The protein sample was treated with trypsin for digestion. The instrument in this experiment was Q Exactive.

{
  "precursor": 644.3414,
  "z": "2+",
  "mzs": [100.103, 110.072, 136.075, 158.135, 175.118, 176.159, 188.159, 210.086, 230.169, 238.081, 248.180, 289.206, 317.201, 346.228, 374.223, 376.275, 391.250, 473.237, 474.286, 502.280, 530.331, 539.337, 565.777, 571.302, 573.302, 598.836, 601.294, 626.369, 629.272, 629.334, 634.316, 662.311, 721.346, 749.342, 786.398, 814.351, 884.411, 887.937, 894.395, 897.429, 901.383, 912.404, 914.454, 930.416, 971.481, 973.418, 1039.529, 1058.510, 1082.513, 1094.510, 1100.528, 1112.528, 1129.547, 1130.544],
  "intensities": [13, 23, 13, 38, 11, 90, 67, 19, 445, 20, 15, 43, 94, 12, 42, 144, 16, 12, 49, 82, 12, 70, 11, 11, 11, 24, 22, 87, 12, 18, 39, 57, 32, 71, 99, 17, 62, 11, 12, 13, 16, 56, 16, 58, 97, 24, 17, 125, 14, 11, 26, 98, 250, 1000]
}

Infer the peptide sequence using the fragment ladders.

Precursor m/z 644.3414 at 2+ works out to 1286.668 Da neutral mass.

With water plus a proton (19.018) as the starting point, the y ladder from the C-terminus reads:
y1 376.275: +357.257 = K(+229.16)
y2 539.337: +163.062 = Y
y3 626.369: +87.032 = S
y4 786.398: +160.029 = C(+57.02)
y5 914.454: +128.056 = Q
y6 971.481: +57.027 = G
Beyond the last y ion, up to the whole peptide (MH+): 316.19 = S with the terminal +229.16

b ladder from the N-terminus, baseline proton = 1.007:
b1 317.201: +316.194 = S with the terminal +229.16
b2 374.223: +57.022 = G
b3 502.280: +128.057 = Q
b4 662.311: +160.031 = C(+57.02)
b5 749.342: +87.031 = S
b6 912.404: +163.062 = Y
Going from the last b ion to the whole peptide (MH+ minus water): 357.26 = K(+229.16)

Spectrum assigned to [TMT6plex]-SGQC[Carbamidomethyl]SYK[TMT6plex] (calc. 1286.669 Da).

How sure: firm
Peak labels:
136.075: immonium Y
230.169: intact tag
289.206: a1
317.201: b1
346.228: a2
374.223: b2
376.275: y1
474.286: a3
502.280: b3
539.337: y2
626.369: y3
634.316: a4
662.311: b4
721.346: a5
749.342: b5
786.398: y4
884.411: a6
894.395: b6-H2O
897.429: y5-NH3
912.404: b6
914.454: y5
971.481: y6